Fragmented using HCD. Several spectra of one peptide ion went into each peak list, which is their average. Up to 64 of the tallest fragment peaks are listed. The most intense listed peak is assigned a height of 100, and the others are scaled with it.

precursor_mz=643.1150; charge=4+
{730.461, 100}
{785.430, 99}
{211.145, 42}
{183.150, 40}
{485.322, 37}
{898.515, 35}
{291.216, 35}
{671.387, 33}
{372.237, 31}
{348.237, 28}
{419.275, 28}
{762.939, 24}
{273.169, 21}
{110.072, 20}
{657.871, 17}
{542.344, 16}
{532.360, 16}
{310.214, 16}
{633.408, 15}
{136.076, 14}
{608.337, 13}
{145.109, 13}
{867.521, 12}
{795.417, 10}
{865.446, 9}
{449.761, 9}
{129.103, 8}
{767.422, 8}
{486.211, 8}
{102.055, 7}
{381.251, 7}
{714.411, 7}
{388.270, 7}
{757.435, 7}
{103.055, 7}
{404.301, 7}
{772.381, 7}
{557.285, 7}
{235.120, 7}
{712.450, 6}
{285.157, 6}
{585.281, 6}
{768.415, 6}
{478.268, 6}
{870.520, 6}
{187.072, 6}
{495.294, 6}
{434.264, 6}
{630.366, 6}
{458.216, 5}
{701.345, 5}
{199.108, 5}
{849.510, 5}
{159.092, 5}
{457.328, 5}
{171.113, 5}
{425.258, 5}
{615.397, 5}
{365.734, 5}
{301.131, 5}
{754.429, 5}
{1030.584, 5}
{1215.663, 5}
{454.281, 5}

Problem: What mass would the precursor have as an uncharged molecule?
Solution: Mass (neutral) 2568.431 Da, computed as (m/z − 1.00728) × 4.

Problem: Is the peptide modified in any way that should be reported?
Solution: Yes. Reportable: an iTRAQ 4-plex tag on the N-terminus and an iTRAQ 4-plex tag on K21.

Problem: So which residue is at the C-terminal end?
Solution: Lysine [K].

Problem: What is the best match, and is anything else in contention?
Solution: [iTRAQ4plex]-QVLGENLFPLVANYHPTLAGK[iTRAQ4plex] [firm]

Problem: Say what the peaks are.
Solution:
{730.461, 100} y6
{785.430, 99} b6
{211.145, 42} internal PL
{183.150, 40} internal PL-28
{485.322, 37} b3
{898.515, 35} b7
{291.216, 35} y1
{671.387, 33} b5
{372.237, 31} b2
{348.237, 28} y2
{419.275, 28} y3
{762.939, 24} y13^2
{273.169, 21} b1
{110.072, 20} immonium H
{657.871, 17} y11^2
{542.344, 16} b4
{532.360, 16} y4
{310.214, 16} internal PLV
{633.408, 15} y5
{136.076, 14} immonium Y
{608.337, 13} y10^2
{145.109, 13} whole tag
{867.521, 12} y7
{795.417, 10} ?
{865.446, 9} ?
{449.761, 9} ?
{129.103, 8} ?
{767.422, 8} b6-18
{486.211, 8} internal ANYH
{102.055, 7} immonium E
{381.251, 7} internal PLVA
{714.411, 7} y12^2
{388.270, 7} ?
{757.435, 7} a6
{103.055, 7} ?
{404.301, 7} ?
{772.381, 7} ?
{557.285, 7} ?
{235.120, 7} internal HP
{712.450, 6} y6-18
{285.157, 6} internal VAN
{585.281, 6} ?
{768.415, 6} b6-18 M+1
{478.268, 6} ?
{870.520, 6} a7
{187.072, 6} internal GE
{495.294, 6} internal PLVAN
{434.264, 6} y7^2
{630.366, 6} ?
{458.216, 5} ?
{701.345, 5} ?
{199.108, 5} internal PT
{849.510, 5} y7-18
{159.092, 5} ?
{457.328, 5} a3
{171.113, 5} internal LG
{425.258, 5} y7-18^2
{615.397, 5} y5-18
{365.734, 5} y6^2
{301.131, 5} internal YH
{754.429, 5} y13-17^2
{1030.584, 5} y8
{1215.663, 5} y10
{454.281, 5} ?